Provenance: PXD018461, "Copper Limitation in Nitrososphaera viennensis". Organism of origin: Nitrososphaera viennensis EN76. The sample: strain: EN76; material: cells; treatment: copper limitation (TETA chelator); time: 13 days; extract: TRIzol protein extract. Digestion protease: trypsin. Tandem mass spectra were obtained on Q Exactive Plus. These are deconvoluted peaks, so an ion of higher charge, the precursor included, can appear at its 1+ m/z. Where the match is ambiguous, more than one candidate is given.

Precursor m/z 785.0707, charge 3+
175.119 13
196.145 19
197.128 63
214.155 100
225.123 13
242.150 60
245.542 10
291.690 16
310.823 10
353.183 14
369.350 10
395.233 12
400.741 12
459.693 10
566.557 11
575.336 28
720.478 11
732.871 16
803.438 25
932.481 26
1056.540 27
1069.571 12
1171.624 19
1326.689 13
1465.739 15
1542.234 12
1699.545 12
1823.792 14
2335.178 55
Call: QIEYDIKHGVTHEEVMAVVR 0.90
Formula: C103H165N29O32S | Mass error: +0.3 ppm | Protein match: Uncharacterized protein (NVIE_013070, A0A060HQU6) | Residues: 44-63 | Precursor neutral mass: 2352.190 Da
Assignments:
  175.12 y1
  214.16 a2
  225.12 b2-17
  242.15 b2
  353.18 b3-18
  575.34 y5
  803.44 y7
  932.48 y8
  1056.54 y18^2+
  1326.69 y12